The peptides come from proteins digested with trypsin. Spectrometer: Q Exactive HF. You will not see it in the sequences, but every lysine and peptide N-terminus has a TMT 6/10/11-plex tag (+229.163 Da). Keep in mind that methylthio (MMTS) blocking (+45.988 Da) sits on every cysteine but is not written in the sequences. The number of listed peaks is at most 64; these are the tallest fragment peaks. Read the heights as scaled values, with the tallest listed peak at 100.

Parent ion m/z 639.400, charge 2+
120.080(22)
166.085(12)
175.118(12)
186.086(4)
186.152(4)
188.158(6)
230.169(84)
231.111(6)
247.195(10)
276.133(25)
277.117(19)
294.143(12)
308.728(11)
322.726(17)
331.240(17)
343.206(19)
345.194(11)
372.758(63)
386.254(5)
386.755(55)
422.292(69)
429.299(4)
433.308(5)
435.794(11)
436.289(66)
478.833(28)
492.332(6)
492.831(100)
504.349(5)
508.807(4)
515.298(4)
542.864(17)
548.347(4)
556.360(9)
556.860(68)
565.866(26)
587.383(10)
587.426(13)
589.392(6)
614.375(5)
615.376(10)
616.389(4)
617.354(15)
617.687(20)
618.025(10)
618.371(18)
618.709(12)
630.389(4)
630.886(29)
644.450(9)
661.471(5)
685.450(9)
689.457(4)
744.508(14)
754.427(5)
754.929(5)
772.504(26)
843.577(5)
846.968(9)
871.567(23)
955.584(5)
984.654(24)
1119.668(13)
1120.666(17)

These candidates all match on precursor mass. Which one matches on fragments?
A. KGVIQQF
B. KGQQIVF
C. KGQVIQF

KGQVIQF, option C. Count of matched b and y ions: 7 for A, 5 for B and 10 for C.

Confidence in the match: confident
Peaks accounted for:
120.080,Imm-F
166.085,y_1
230.169,cleaved tag
276.133,y_2-H2O
277.117,y_2-NH3
294.143,y_2
436.289,b_4^2+
492.831,b_5^2+
548.347,b_6-NH3^2+
556.860,b_6^2+
587.426,b_1
630.389,precursor-H2O^2+
630.886,precursor-NH3^2+
644.450,b_2
744.508,a_3
772.504,b_3
843.577,a_4
871.567,b_4
984.654,b_5